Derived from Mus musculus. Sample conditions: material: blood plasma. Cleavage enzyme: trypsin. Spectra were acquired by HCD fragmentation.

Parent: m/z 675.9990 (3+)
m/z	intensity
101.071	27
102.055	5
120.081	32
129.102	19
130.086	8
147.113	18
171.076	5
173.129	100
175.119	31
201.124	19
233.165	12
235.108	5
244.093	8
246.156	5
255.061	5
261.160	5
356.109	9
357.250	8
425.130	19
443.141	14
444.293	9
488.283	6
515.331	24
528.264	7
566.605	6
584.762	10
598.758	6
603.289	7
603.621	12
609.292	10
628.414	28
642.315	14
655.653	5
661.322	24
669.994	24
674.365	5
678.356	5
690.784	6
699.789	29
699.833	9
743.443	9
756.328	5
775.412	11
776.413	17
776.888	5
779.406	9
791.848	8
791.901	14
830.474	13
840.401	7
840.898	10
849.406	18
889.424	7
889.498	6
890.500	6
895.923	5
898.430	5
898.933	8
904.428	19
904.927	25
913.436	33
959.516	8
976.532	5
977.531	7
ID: TVQDALSSVQESDIAVVAR with a potassium ion in place of a proton (+37.956 Da); the site is not settled - 90%
Protein match: Apolipoprotein C-III (Apoc3, P33622)
Protein's organism: Mus musculus
Neutral mass: 2024.975 Da
Peak labels: a2 173.129 | y17^2+ 913.436 | y1 175.119 | y6 628.414 | imm. Q 101.071 | y17-NH3^2+ 904.927 | parent-H2O^3+ 669.994 | y5 515.331 | y17-H2O^2+ 904.428 | b2 201.124 | y16^2+ 849.406 | y15^2+ 791.901 | y18^3+ 642.315 | y8 830.474 | y17^3+ 609.292 | y16-NH3^2+ 840.898 | y4 444.293 | y13^2+ 699.833 | y7 743.443 | internal-QD 244.093 | y16-H2O^2+ 840.401 | y16^3+ 566.605 | y2 246.156